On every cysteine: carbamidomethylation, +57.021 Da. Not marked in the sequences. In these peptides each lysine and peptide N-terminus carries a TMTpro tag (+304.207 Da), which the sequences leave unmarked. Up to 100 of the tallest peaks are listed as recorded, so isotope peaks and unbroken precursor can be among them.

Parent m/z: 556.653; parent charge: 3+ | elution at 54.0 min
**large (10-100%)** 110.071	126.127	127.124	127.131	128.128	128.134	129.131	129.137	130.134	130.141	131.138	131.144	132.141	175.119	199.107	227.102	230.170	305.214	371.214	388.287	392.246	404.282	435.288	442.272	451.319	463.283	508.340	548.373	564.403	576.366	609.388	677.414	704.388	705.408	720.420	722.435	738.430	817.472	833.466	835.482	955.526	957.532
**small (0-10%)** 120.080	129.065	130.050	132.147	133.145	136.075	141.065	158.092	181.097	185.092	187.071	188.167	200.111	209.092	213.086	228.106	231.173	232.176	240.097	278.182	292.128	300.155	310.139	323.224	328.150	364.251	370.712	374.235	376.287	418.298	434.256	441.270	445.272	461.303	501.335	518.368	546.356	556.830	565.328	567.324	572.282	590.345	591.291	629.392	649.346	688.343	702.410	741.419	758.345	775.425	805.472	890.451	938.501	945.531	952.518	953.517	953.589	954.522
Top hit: SALEQPETGK, near certain
Modified residues: only the fixed ones
Calculated mass: 1666.9387 Da
Protein: Zinc finger CCCH domain-containing protein 4 (Zc3h4, Q6ZPZ3)
Location: 1195-1204
Species: Mus musculus
Measured neutral mass: 1666.937 Da
Labelled peaks: y1 = 451.319; y2 = 508.340; y3 = 609.388; y4 = 738.430; y5 = 835.482; b1 = 392.246; b2 = 463.283; b3 = 576.366; b4 = 705.408; b5 = 833.466; y4-18 = 720.420; y5-18 = 817.472; y6-18 = 945.531; b2-18 = 445.272; a1 = 364.251; a2 = 435.288; a3 = 548.373; a4 = 677.414; a5 = 805.472; int(PE-28) = 199.107; int(PE-18) = 209.092; int(PE) = 227.102; int(PET-18) = 310.139; int(PET) = 328.150; intact tag = 305.214; tag reporter = 126.127; tag reporter = 127.124; tag reporter = 127.131; tag reporter = 128.128; tag reporter = 128.134; tag reporter = 129.131; tag reporter = 129.137; tag reporter = 130.134; tag reporter = 130.141; tag reporter = 131.138; tag reporter = 131.144; tag reporter = 132.141; tag reporter = 132.147; tag reporter = 133.145; int(PE-28) iso1 = 200.111; int(PE) iso1 = 228.106
Apparently also in the isolation window: VGENADSQIK, charge 3, m/z 556.99; its peaks: b2 = 461.303; y2 = 564.403; b3 = 590.345; b4 = 704.388; b5 = 775.425; b6 = 890.451

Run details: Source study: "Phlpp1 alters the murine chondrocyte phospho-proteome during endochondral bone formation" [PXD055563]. Sample organism: Mus musculus. Sample conditions: material: chondrocytes; extract: total protein (unenriched); fraction: 11. Protease: trypsin. Instrument for these spectra: Orbitrap Fusion Lumos.